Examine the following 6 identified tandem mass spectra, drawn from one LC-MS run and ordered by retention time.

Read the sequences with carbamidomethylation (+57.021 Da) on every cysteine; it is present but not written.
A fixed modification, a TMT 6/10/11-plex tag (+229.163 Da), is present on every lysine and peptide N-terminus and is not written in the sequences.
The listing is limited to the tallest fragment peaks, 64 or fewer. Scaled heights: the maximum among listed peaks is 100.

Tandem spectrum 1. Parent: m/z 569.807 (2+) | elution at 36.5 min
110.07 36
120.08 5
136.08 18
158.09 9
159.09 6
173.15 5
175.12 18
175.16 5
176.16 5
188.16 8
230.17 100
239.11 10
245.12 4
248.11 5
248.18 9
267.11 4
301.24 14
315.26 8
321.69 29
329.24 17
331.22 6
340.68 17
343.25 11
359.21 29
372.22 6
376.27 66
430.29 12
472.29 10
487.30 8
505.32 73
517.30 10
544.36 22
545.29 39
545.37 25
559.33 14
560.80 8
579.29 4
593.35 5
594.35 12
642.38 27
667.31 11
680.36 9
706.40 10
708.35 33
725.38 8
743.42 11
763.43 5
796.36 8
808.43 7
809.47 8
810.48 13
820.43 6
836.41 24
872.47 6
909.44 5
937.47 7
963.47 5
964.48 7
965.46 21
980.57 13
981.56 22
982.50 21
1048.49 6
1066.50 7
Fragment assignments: 120.08 (imm(F)), 158.09 (y1-NH3), 175.12 (y1), 230.17 (tag ion), 245.12 (y2-NH3), 315.26 (a1), 343.25 (b1), 472.29 (b2), 559.33 (b3), 560.80 (precursor-H2O++), 667.31 (y6), 706.40 (b4), 796.36 (y7), 820.43 (b5)
Match: LESFNGSR [90%]
Modifications: only the fixed ones; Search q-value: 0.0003; Taxon: Mus musculus; Measured neutral mass: 1137.599 Da

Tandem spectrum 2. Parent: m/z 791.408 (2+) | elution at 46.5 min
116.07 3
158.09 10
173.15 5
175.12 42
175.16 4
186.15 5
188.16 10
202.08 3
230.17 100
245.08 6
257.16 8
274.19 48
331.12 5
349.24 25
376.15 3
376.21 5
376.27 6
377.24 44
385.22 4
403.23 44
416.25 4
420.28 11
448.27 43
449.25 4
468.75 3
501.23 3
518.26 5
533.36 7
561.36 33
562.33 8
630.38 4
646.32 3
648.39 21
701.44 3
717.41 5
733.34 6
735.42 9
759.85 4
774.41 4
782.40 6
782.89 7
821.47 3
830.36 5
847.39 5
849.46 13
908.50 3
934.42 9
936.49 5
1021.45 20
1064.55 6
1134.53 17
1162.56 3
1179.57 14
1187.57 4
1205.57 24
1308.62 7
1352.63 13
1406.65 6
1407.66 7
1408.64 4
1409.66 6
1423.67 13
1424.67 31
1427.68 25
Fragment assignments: 158.09 (y1-NH3), 175.12 (y1), 202.08 (int. SN), 230.17 (tag ion), 245.08 (int. DE), 257.16 (y2-NH3), 274.19 (y2), 331.12 (int. SQD), 349.24 (a1), 376.15 (int. SSNS), 377.24 (b1), 385.22 (y3-H2O), 403.23 (y3), 420.28 (a2), 448.27 (b2), 501.23 (y4-NH3), 518.26 (y4), 533.36 (a3), 561.36 (b3), 630.38 (b4-H2O), 646.32 (y5), 648.39 (b4), 717.41 (b5-H2O), 733.34 (y6), 735.42 (b5), 782.40 (precursor-H2O++), 782.89 (precursor-NH3++), 821.47 (a6), 830.36 (y7-NH3), 847.39 (y7), 849.46 (b6), 908.50 (a7), 934.42 (y8), 936.49 (b7), 1021.45 (y9), 1064.55 (b8), 1134.53 (y10), 1162.56 (b9-NH3), 1179.57 (b9), 1187.57 (y11-H2O), 1205.57 (y11), 1308.62 (b10)
Match: FALSSNSQDEVR [99%]
Modifications: only the fixed ones; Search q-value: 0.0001; Measured neutral mass: 1580.801 Da

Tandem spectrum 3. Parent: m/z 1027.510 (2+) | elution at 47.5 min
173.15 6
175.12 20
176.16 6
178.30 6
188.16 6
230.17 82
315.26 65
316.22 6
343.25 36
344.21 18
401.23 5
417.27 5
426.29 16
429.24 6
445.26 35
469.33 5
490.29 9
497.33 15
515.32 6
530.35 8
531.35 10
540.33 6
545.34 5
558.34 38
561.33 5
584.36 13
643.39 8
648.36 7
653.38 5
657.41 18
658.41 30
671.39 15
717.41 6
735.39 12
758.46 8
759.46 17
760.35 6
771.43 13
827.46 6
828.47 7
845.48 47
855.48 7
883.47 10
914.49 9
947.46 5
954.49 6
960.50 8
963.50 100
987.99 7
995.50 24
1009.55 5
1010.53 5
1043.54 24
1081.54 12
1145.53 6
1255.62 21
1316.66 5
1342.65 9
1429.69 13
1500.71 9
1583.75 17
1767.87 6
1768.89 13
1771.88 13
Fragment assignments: 175.12 (y1), 230.17 (tag ion), 315.26 (a1), 343.25 (b1), 426.29 (b2-CH4SO), 429.24 (y4-NH3), 490.29 (b2), 497.33 (b3-CH4SO), 545.34 (y5), 561.33 (b3), 584.36 (b4-CH4SO), 648.36 (b4), 671.39 (b5-CH4SO), 735.39 (b5), 827.46 (y8-H2O), 845.48 (y8), 883.47 (b7-CH4SO), 947.46 (b7), 995.50 (precursor-CH4SO++), 1043.54 (y10-CH4SO), 1145.53 (b9-CH4SO), 1255.62 (y12-CH4SO), 1342.65 (y13-CH4SO), 1429.69 (y14-CH4SO)
Match: IM(+15.99)ASSPDM(+15.99)DQATVSALR [99%]
Modifications: oxidation on M2 and oxidation on M8; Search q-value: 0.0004; Taxon: Mus musculus; Measured neutral mass: 2053.005 Da

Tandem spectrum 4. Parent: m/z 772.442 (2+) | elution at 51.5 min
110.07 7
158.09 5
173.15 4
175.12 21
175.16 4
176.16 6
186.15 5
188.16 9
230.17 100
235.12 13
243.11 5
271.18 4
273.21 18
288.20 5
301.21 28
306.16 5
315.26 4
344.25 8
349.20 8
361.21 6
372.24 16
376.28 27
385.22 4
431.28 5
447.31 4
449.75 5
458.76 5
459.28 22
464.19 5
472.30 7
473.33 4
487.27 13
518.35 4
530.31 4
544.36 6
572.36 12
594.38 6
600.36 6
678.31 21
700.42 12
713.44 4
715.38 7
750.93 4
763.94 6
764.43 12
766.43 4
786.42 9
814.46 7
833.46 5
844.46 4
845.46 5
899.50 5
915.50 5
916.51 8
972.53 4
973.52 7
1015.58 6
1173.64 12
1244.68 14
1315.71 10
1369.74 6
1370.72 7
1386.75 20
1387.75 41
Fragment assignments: 158.09 (y1-NH3), 175.12 (y1), 230.17 (tag ion), 271.18 (y2-NH3), 273.21 (a1), 288.20 (y2), 301.21 (b1), 344.25 (a2), 372.24 (b2), 385.22 (y3-NH3), 431.28 (a3), 459.28 (b3), 530.31 (y4), 544.36 (a4), 572.36 (b4), 700.42 (b5), 814.46 (b6), 844.46 (y7), 972.53 (y8)
Match: AASIQNTVQNLR [99%]
Modifications: only the fixed ones; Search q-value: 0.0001; Taxon: Mus musculus; Measured neutral mass: 1542.869 Da

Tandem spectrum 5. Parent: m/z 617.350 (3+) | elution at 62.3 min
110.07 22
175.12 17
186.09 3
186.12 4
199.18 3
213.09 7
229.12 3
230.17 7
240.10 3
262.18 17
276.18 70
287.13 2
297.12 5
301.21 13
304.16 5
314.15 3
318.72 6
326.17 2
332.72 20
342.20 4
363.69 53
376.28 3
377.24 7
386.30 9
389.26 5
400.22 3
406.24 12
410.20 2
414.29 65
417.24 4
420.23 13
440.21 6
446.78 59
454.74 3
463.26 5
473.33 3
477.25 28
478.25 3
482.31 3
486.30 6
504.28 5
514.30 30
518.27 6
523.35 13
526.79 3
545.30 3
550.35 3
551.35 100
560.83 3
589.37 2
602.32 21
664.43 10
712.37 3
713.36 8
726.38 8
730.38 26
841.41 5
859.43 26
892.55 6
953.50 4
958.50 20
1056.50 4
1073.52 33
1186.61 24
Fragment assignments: 110.07 (imm(H)), 175.12 (y1), 186.09 (int. QG), 229.12 (int. LD), 230.17 (tag ion), 276.18 (b3++), 287.13 (y2-NH3), 301.21 (b1), 304.16 (y2), 314.15 (int. QGQ), 332.72 (b4++), 342.20 (int. ILD), 386.30 (a2), 389.26 (b5++), 400.22 (y3-NH3), 414.29 (b2), 417.24 (y3), 446.78 (b6++), 523.35 (a3), 545.30 (y4), 551.35 (b3), 560.83 (b8++), 602.32 (y5), 664.43 (b4), 712.37 (y6-H2O), 713.36 (y6-NH3), 730.38 (y6), 841.41 (y7-H2O), 859.43 (y7), 892.55 (b6), 958.50 (y8), 1056.50 (y9-NH3), 1073.52 (y9), 1186.61 (y10)
Match: AIHILDVEQGQLER [99%]
Modifications: only the fixed ones; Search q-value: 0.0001; Taxon: Mus musculus; Measured neutral mass: 1849.028 Da

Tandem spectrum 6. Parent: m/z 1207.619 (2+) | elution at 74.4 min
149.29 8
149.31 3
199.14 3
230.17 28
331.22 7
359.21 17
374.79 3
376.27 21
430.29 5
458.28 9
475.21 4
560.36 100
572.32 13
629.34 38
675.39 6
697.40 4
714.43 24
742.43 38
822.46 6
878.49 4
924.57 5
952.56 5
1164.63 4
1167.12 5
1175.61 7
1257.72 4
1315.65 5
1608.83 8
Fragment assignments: 230.17 (tag ion), 331.22 (a1), 359.21 (b1), 376.27 (y1), 430.29 (a2), 458.28 (b2), 560.36 (y3), 572.32 (b3), 629.34 (b4), 675.39 (y4), 714.43 (a5), 742.43 (b5), 822.46 (y5), 924.57 (a7), 952.56 (b7), 1175.61 (precursor-CH4SO++)
Match: EVNGLPIM(+15.99)ESNYFDPSK [99%]
Modifications: oxidation on M8; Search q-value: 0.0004; Taxon: Mus musculus; Measured neutral mass: 2413.223 Da

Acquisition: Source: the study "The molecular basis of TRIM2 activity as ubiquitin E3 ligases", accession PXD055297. The study covers Homo sapiens and Mus musculus. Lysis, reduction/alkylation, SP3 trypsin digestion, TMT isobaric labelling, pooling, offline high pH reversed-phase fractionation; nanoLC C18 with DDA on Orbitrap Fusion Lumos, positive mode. The sample: method: TMT isobaric labelling, high pH reversed-phase fractionation, nanoLC-MS/MS DDA; fraction: fraction 11. Enzyme used for proteolysis: trypsin. Fragmentation by HCD.